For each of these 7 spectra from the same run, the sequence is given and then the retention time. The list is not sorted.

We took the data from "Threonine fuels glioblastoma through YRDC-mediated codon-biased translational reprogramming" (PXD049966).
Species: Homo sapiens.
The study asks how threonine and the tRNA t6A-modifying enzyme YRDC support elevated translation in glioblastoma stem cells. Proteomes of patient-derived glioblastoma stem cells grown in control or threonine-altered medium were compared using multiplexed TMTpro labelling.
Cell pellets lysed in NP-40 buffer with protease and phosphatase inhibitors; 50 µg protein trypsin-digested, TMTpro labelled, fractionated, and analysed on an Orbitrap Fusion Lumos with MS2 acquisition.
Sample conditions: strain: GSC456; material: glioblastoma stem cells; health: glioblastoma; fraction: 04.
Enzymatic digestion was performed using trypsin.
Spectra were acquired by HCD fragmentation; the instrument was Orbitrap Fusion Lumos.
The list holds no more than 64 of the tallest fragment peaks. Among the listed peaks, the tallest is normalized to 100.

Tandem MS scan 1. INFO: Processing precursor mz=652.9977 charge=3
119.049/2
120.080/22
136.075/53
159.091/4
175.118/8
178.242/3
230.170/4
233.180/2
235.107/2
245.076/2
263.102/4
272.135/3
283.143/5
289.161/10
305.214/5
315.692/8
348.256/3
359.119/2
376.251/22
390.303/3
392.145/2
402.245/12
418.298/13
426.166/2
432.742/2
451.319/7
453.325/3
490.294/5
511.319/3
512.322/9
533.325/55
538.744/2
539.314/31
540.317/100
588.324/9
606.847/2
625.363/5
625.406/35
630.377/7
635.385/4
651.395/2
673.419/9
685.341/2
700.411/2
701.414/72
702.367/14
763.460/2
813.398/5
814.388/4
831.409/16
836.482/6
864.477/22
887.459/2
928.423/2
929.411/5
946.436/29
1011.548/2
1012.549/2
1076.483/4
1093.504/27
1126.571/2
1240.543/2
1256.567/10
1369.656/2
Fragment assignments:
ion	m/z
y1 +R	175.118
y2 +N	289.161
y3 +L	402.245
y4 +W	588.324
y5 +N	702.367
y6 +E	831.409
y7 +D	946.436
y8 +F	1093.504
y9 +Y	1256.567
b1 +(tmtpro)-I	418.298
b2 +D	533.325
b3 +P	630.377
b4 +A	701.414
b5 +Y	864.477
b6 +F	1011.548
b7 +D	1126.571
b9 +EN	1369.656
y2-NH3	272.135
y5-NH3	685.341
y6-H2O	813.398
y6-NH3	814.388
y7-H2O	928.423
y7-NH3	929.411
y8-NH3	1076.483
y8-NH3^2+	538.744
a1	390.303
a4	673.419
a5	836.482
int. AY	235.107
int. DE	245.076
int. FD	263.102
int. DEN	359.119
int. FDE	392.145
int. YFD	426.166
imm F	120.080
imm Y	136.075
imm W	159.091
tag ion	305.214
b6 iso1	1012.549
Peptide: (tmtpro)-IDPAYFDENWLNR
Assignment confidence: near certain
Retention time: 118.6 min

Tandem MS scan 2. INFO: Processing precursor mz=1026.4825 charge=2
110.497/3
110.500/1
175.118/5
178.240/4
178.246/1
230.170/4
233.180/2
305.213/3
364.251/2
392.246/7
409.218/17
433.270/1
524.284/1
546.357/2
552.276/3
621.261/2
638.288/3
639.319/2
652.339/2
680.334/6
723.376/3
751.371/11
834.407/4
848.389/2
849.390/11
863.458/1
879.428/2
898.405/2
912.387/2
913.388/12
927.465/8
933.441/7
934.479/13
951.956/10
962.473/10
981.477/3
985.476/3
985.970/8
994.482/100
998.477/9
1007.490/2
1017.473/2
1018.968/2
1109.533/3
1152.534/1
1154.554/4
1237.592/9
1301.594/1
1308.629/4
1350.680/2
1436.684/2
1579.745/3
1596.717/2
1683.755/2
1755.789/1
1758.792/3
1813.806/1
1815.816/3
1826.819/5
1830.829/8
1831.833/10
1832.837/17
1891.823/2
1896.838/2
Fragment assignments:
ion	m/z
y1 +R	175.118
y3 +SF	409.218
y5 +ND	638.288
y7 +QI	879.428
y8 +Q	1007.490
y9 +F	1154.554
b1 +(tmtpro)-S	392.246
b2 +C(cam)	552.276
b3 +Q	680.334
b4 +A	751.371
b5 +M(ox)	898.405
b8 +FQQ	1301.594
y5-NH3	621.261
y10-CH4SO	1237.592
y11-CH4SO	1308.629
y12-CH4SO	1436.684
y13-CH4SO	1596.717
b5-CH4SO	834.407
b6-CH4SO	981.477
b7-CH4SO	1109.533
b9-CH4SO	1350.680
b11-CH4SO	1579.745
a1	364.251
a2	524.284
a3	652.339
a4	723.376
precursor-CH4SO^2+	994.482
precursor-H2O^2+	1017.473
tag ion	305.213
Peptide: (tmtpro)-SC(cam)QAM(ox)FQQINDSFR
Assignment confidence: near certain
Retention time: 74.0 min

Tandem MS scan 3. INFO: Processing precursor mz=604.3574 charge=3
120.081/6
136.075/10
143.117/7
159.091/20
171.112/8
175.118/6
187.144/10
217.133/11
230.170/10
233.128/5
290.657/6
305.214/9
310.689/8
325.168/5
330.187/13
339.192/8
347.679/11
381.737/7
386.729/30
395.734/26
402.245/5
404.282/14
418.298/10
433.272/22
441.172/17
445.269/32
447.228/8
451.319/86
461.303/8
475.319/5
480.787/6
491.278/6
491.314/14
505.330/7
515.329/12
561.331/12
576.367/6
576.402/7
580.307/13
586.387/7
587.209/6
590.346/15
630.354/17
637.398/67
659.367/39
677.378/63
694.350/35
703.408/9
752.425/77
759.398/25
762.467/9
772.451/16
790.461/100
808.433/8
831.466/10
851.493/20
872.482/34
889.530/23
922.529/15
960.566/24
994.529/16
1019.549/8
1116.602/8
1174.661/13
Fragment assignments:
ion	m/z
y1 +K(tmtpro)	451.319
y2 +W	637.398
y3 +D	752.425
y4 +V	851.493
y5 +A	922.529
b2 +(tmtpro)-GV	461.303
b3 +E	590.346
b4 +S	677.378
b5 +I	790.461
b6 +V	889.530
b7 +A	960.566
b9 +VD	1174.661
y2-NH3^2+	310.689
b4-H2O	659.367
b5-H2O	772.451
a5	762.467
int. VA-CO	143.117
int. VA	171.112
imm W	159.091
tag ion	305.214
Peptide: (tmtpro)-GVESIVAVDWK(tmtpro)
Assignment confidence: near certain
Apparently also in the isolation window: (tmtpro)-QM(ox)NPFIEDILNR (3+, m/z 603.99): y1 175.118, y3 402.245, y4 515.329, b2 580.307, y5 630.354, b3 694.350, y6 759.398, y7 872.482, y8 1019.549, y9 1116.602
Retention time: 106.7 min

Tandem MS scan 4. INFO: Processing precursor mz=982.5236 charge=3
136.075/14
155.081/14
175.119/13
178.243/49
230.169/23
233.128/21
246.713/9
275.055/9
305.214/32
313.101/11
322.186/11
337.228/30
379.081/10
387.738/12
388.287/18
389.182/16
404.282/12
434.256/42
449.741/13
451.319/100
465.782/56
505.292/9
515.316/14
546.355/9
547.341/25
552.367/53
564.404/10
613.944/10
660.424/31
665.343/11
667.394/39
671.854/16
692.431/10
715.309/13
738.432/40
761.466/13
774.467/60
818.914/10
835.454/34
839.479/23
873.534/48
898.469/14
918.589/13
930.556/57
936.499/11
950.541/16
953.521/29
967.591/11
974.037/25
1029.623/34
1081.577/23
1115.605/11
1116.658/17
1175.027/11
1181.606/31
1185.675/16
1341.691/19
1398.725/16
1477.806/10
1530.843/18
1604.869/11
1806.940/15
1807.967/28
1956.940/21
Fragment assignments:
ion	m/z
y1 +K(tmtpro)	451.319
y2 +T	552.367
y3 +D	667.394
y4 +A	738.432
y5 +T	839.479
y6 +N	953.521
y7 +Q	1081.577
y9 +PY	1341.691
y10 +G	1398.725
b1 +(tmtpro)-E	434.256
b2 +L	547.341
b3 +L	660.424
b4 +N	774.467
b5 +V	873.534
b6 +G	930.556
b7 +V	1029.623
b8 +S	1116.658
b13	1604.869
y6-NH3	936.499
b9-H2O	1185.675
int. GP	155.081
int. PYQ	389.182
imm Y	136.075
tag ion	305.214
Peptide: (tmtpro)-ELLNVGVSSLC(cam)AGPYQNTADTK(tmtpro)
Assignment confidence: near certain
Retention time: 109.2 min

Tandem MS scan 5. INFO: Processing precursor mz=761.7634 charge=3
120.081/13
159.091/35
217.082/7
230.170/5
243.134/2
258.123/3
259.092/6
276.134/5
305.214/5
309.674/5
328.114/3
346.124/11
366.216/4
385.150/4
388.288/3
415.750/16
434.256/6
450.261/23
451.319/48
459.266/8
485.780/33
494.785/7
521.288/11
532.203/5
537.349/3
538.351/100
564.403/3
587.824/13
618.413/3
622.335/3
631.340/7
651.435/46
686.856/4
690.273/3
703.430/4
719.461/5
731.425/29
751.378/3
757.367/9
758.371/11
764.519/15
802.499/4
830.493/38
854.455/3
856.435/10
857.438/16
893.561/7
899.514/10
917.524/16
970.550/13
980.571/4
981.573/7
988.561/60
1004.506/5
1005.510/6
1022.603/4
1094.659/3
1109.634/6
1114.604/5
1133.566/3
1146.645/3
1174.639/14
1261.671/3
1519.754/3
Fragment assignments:
ion	m/z
y1 +K(tmtpro)	451.319
y2 +S	538.351
y3 +I	651.435
y4 +L	764.519
y5 +E	893.561
y6 +E	1022.603
y7 +S	1109.634
b1 +(tmtpro)-E	434.256
b2 +S	521.288
b4 +PL	731.425
b5 +V	830.493
b6 +S	917.524
b7 +A	988.561
b8 +W	1174.639
b9 +S	1261.671
b11 +EE	1519.754
b6-H2O	899.514
b7-H2O	970.550
a4	703.430
a5	802.499
a8	1146.645
int. SE	217.082
int. EL	243.134
int. AW	258.123
int. EE	259.092
int. SEE-H2O	328.114
int. SEE	346.124
int. WSEE	532.203
imm W	159.091
tag ion	305.214
Peptide: (tmtpro)-ESPLVSAWSEELISK(tmtpro)
Assignment confidence: near certain
Retention time: 123.7 min

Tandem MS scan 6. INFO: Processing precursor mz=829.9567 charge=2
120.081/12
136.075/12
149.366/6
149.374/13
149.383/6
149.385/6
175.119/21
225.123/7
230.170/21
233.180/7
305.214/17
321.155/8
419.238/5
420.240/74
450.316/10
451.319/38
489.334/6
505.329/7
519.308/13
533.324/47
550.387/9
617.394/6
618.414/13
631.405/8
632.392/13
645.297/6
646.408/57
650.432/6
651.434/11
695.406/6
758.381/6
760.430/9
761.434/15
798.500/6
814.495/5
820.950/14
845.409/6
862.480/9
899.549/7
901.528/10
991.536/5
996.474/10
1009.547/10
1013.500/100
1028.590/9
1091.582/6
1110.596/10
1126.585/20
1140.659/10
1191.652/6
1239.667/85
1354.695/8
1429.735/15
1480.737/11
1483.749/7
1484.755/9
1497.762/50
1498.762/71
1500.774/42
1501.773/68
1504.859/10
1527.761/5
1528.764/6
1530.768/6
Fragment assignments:
ion	m/z
y1 +R	175.119
y5	645.297
y6 +L	758.381
y7 +S	845.409
y9 +PA	1013.500
y10 +L	1126.585
y11 +L	1239.667
b1 +(tmtpro)-D	420.240
b2 +L	533.324
b3 +L	646.408
b5 +PA	814.495
b6 +S	901.528
y2-NH3	321.155
y9-NH3	996.474
b9-H2O	1140.659
a2	505.329
a3	618.414
precursor-H2O^2+	820.950
imm Y	136.075
tag ion	305.214
Peptide: (tmtpro)-DLLPASLGSYYR
Assignment confidence: near certain
Retention time: 101.8 min

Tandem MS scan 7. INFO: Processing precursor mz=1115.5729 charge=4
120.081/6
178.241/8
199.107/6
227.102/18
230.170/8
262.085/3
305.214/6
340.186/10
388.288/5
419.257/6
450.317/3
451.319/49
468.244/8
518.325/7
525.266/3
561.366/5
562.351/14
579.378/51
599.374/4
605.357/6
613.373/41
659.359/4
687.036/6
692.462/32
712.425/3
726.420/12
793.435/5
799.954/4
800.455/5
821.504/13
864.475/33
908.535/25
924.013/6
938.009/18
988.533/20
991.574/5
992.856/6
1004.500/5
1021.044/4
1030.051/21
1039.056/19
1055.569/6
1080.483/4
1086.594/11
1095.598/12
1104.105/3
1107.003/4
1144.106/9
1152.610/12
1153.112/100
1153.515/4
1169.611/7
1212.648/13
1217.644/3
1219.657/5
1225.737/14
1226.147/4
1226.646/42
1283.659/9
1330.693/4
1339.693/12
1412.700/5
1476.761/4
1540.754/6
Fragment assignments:
ion	m/z
y1 +K(tmtpro)	451.319
y2 +Q	579.378
y3 +I	692.462
y4 +E	821.504
y5 +S	908.535
y6 +M(ox)	1055.569
y7 +N	1169.611
y8 +N	1283.659
y9 +E	1412.700
y11 +GA	1540.754
y15^2+	1004.500
b1 +(tmtpro)-N	419.257
b2 +V	518.325
b3 +S	605.357
b5 +TS	793.435
b6 +K(tmtpro)	1225.737
b6^2+	613.373
b8^2+ +PE	726.420
b9^2+ +F	799.954
b10^2+ +E	864.475
b11^2+ +F	938.009
b12^2+ +T	988.533
b13^2+ +T	1039.056
b14^2+ +L	1095.598
b15^2+ +D	1153.112
b16^2+ +F	1226.646
b18^2+ +PE	1339.693
y2-H2O	561.366
y2-NH3	562.351
y6-CH4SO	991.574
y8-CH4SO	1219.657
y11-CH4SO	1476.761
b13-H2O^2+	1030.051
b14-H2O^2+	1086.594
b15-H2O^2+	1144.106
b16-H2O^2+	1217.644
b18-H2O^2+	1330.693
int. PE-CO	199.107
int. PE	227.102
int. NM(ox)	262.085
int. PEL	340.186
int. PELQ	468.244
int. PELQG	525.266
imm F	120.081
tag ion	305.214
b9^2+ iso1	800.455
Peptide: (tmtpro)-NVSTSK(tmtpro)PEFEFTTLDFPELQGAENNM(ox)SEIQK(tmtpro)
Assignment confidence: near certain
Retention time: 119.5 min